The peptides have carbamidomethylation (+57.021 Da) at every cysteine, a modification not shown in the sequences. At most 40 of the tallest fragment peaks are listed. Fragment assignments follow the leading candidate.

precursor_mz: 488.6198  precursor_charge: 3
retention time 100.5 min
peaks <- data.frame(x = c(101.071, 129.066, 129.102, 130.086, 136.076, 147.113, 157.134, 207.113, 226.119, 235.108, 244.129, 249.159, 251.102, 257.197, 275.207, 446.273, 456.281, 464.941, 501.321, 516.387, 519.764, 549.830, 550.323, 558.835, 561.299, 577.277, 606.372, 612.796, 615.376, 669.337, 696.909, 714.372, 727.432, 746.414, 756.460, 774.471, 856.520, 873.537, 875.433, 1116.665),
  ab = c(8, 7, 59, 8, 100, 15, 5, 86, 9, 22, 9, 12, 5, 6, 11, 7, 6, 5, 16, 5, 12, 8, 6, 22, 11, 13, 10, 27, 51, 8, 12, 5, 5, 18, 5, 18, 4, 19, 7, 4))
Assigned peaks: 147.113 y1+ +K, 275.207 y2+ +K, 516.387 y4+ +LK, 774.471 y6+ +EE, 873.537 y7+ +V, 501.321 y8++ +K, 1116.665 y9+ +N[Deamidated], 558.835 y9++, 615.376 y10++ +I, 696.909 y11++ +Y, 464.941 y11+++, 235.108 b2+ +AY, 129.102 y1-H2O+, 130.086 y1-NH3+, 257.197 y2-H2O+, 756.460 y6-H2O+, 856.520 y7-NH3+, 549.830 y9-H2O++, 550.323 y9-NH3++, 606.372 y10-H2O++, 207.113 a2+, 244.129 N[Deamidated]K internal, 456.281 IN[Deamidated]KV internal, 136.076 imm. Y
Rank 1: AYIN[Deamidated]KVEELKKK (0.99)
Elemental formula: C67H114N16O20
Bond coverage: 9 of 11
Observed mass: 1462.838 Da
Order not fixed by the main ion series: L9-K10

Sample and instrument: Sample source (organism): Homo sapiens. Experimental condition: material: cell line; strain: PEO1. The peptides come from proteins digested with trypsin. Tandem mass spectra were obtained by HCD.